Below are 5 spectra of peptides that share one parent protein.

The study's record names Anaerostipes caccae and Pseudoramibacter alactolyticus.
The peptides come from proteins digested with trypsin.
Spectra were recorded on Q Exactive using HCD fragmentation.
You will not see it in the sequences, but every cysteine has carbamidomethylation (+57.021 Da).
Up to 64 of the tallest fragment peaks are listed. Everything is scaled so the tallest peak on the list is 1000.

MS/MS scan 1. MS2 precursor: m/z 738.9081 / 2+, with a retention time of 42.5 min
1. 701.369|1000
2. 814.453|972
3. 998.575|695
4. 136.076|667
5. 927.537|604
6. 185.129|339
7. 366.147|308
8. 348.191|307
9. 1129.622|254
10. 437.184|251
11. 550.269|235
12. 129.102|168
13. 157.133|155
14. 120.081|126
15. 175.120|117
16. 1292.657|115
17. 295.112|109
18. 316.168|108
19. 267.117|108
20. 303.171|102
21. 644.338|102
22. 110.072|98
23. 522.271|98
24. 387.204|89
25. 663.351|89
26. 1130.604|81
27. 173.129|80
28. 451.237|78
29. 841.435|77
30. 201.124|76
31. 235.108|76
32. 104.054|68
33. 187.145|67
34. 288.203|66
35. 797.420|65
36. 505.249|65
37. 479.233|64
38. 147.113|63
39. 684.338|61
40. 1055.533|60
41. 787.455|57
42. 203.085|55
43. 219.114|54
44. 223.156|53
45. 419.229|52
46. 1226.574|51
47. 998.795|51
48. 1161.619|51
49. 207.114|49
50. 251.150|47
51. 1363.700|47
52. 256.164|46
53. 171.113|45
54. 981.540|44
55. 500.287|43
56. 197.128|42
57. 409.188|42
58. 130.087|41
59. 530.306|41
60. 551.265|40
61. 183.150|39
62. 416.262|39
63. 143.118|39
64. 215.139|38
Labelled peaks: 104.054 immonium M; 136.076 immonium Y; 143.118 internal IG-CO; 157.133 a2; 171.113 internal IG; 175.120 y1; 185.129 b2; 203.085 internal MA; 207.114 internal AY-CO; 235.108 internal AY; 267.117 internal YM-CO; 288.203 y2; 295.112 internal YM; 316.168 internal MAI; 348.191 b3; 366.147 internal AYM; 416.262 y3; 437.184 internal AYMA; 451.237 a4; 479.233 b4; 522.271 a5; 530.306 y4; 550.269 b5; 663.351 b6; 684.338 y6-NH3; 701.369 y6; 797.420 y7-NH3; 814.453 y7; 927.537 y8; 981.540 y9-NH3; 998.575 y9; 1129.622 y10
Proposed sequence: IAYMAIIGNNQIR (very high, 99%)

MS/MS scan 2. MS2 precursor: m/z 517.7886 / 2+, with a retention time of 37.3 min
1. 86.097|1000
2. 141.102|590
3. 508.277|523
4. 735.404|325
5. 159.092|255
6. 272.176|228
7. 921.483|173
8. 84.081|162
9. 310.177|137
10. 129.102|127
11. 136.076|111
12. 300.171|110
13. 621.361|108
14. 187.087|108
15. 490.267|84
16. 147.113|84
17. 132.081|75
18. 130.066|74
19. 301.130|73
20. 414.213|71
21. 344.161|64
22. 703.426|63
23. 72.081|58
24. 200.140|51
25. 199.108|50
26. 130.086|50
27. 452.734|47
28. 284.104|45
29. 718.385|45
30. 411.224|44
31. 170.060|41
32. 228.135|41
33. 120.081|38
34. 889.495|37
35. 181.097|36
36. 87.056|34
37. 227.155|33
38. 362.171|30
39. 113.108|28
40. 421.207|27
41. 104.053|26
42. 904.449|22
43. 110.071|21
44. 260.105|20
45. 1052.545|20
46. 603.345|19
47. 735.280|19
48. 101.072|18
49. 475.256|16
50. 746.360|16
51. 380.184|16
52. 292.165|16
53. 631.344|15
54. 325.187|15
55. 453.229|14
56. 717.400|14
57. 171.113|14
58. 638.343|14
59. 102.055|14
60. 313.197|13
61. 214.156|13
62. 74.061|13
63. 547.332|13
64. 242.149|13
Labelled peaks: 74.061 immonium T; 84.081 immonium K-NH3; 86.097 immonium L/I; 87.056 immonium N; 129.102 y1-H2O; 130.086 y1-NH3; 136.076 immonium Y; 147.113 y1; 159.092 immonium W; 171.113 internal PT-CO; 181.097 internal PT-H2O; 199.108 internal PT; 200.140 internal NL-CO; 228.135 internal NL; 272.176 a2; 292.165 y2-H2O; 300.171 b2; 301.130 internal WN; 310.177 y2; 325.187 internal NLP; 344.161 internal PTY-H2O; 362.171 internal PTY; 411.224 y3; 414.213 b3; 452.734 y7-NH3 2+; 475.256 internal LPTY; 490.267 y4-H2O; 508.277 y4; 603.345 y5-H2O; 621.361 y5; 717.400 y6-H2O; 735.404 y6; 904.449 y7-NH3; 921.483 y7
Proposed sequence: IWNLPTYK (very high, 99%)

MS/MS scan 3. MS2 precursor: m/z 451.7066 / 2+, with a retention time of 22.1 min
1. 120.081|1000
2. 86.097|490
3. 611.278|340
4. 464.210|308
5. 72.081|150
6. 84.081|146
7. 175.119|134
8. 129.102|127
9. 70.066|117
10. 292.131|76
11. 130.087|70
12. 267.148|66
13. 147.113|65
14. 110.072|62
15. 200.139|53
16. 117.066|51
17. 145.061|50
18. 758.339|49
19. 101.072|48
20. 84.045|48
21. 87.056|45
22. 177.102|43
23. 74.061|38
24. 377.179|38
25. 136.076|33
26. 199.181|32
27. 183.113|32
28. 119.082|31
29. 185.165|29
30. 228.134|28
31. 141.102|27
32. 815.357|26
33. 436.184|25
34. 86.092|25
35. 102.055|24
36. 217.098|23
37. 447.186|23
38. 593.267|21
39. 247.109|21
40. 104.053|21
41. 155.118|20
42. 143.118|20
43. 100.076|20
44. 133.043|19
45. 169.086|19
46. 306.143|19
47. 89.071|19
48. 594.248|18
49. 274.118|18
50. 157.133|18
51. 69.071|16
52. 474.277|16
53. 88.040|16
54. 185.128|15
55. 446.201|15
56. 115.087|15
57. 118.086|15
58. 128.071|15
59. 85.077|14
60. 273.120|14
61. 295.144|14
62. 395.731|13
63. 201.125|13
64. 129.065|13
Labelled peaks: 88.040 immonium D; 117.066 a2; 120.081 immonium F; 145.061 b2; 175.119 y1; 267.148 internal FF-CO; 273.120 y2-NH3; 274.118 b3-H2O; 292.131 b3; 295.144 internal FF; 306.143 y5 2+; 377.179 y3; 446.201 y4-H2O; 447.186 y4-NH3; 464.210 y4; 593.267 y5-H2O; 594.248 y5-NH3; 611.278 y5
Proposed sequence: SGFFSSDR (very high, 99%)

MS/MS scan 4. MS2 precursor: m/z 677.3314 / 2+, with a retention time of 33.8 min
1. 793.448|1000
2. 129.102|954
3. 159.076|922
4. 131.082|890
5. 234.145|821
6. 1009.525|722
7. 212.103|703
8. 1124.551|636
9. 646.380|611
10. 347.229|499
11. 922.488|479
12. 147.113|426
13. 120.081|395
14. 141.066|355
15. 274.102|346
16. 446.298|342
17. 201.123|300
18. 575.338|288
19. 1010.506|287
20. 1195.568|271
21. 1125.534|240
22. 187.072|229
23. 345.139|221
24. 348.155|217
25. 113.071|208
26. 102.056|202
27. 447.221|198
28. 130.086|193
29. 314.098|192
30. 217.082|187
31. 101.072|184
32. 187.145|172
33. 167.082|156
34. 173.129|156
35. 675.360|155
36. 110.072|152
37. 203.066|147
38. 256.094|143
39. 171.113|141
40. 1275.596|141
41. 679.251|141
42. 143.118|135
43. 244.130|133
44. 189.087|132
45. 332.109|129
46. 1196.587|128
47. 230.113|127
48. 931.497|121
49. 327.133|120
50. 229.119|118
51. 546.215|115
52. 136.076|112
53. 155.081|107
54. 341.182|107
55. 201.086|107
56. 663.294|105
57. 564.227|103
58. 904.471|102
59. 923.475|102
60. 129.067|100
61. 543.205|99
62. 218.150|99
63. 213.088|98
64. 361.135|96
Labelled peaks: 102.056 immonium E; 120.081 immonium F; 129.102 y1-H2O; 130.086 y1-NH3; 131.082 a2; 141.066 b2-H2O; 147.113 y1; 159.076 b2; 173.129 internal IS-CO; 187.072 internal AD; 189.087 internal SE-CO; 201.086 internal AE; 201.123 internal IS; 203.066 internal DS; 212.103 b3-H2O; 217.082 internal SE; 229.119 internal EV; 230.113 b3; 234.145 y2; 256.094 internal SAD-H2O; 274.102 internal SAD; 314.098 internal DSE-H2O; 327.133 b4-H2O; 332.109 internal DSE; 345.139 b4; 347.229 y3; 348.155 internal EFA; 361.135 internal SADS; 446.298 y4; 447.221 internal FAEV; 543.205 b6-H2O; 575.338 y5; 646.380 y6; 793.448 y7; 904.471 y8-H2O; 922.488 y8; 1009.525 y9; 1124.551 y10
Proposed sequence: ASADSEFAEVISK (very high, 99%)

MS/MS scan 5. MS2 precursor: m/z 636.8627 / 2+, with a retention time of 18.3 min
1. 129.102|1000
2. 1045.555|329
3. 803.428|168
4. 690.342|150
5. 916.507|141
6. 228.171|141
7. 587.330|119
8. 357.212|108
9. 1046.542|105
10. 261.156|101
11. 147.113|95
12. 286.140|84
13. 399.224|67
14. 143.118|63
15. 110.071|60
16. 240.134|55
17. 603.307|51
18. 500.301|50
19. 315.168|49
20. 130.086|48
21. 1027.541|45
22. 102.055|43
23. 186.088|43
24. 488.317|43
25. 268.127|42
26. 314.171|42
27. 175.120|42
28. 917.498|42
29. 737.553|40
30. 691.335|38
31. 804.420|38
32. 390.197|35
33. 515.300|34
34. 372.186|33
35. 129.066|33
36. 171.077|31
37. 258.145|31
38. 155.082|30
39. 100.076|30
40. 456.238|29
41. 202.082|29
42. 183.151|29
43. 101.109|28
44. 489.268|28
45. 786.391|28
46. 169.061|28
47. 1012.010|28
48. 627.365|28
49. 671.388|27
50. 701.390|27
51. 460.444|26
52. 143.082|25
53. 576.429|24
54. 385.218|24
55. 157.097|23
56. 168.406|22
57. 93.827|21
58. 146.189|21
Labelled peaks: 101.109 immonium K; 102.055 immonium E; 129.102 y1-H2O; 130.086 y1-NH3; 147.113 y1; 228.171 b2; 261.156 y2; 315.168 internal ISN; 357.212 b3; 372.186 y3-H2O; 390.197 y3; 489.268 y4; 587.330 y10 2+; 603.307 y5; 690.342 y6; 803.428 y7; 916.507 y8; 1027.541 y9-H2O; 1045.555 y9
Proposed sequence: VKEIISNVENK (very high, 99%)

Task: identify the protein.
Alpha-1,4 glucan phosphorylase (glgP, B0M9V7, Anaerostipes caccae).

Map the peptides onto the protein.
VKEIISNVENK (10-20), ASADSEFAEVISK (255-267), IAYMAIIGNNQIR (407-419), SGFFSSDR (794-801), IWNLPTYK (810-817).

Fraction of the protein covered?
Covered: 53 of 817 residues = 6%.